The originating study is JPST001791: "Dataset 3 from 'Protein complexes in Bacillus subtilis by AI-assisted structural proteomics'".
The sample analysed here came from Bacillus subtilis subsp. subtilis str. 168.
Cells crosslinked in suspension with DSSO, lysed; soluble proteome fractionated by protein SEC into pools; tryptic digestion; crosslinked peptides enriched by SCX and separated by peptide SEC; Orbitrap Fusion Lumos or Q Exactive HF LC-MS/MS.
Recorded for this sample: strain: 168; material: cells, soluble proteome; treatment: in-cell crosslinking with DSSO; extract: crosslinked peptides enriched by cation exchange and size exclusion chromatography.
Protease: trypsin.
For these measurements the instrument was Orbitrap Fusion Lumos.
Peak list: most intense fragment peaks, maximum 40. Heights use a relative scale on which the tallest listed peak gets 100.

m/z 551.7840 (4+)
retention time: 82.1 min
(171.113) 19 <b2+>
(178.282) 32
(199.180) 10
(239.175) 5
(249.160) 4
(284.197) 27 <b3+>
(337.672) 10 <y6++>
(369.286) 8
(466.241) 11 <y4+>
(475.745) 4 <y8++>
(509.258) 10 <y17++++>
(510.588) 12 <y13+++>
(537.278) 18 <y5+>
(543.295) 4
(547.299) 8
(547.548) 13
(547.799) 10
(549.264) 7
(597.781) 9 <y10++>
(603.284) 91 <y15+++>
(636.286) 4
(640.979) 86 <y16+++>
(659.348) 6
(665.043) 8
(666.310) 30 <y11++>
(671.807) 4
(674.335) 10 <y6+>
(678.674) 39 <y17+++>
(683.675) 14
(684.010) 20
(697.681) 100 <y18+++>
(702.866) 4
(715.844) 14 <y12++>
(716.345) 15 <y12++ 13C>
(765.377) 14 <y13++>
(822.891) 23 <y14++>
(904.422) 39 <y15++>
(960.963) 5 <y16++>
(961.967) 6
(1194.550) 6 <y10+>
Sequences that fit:
#1 IGLIYDVVHDELYHAFSGR (99%)
Molecular formula: C102H150N26O29
Calculated monoisotopic mass: 2203.1062 Da
Mass error: +0.3 ppm
Share of listed intensity explained: 78%
Bond coverage: 13 of 18
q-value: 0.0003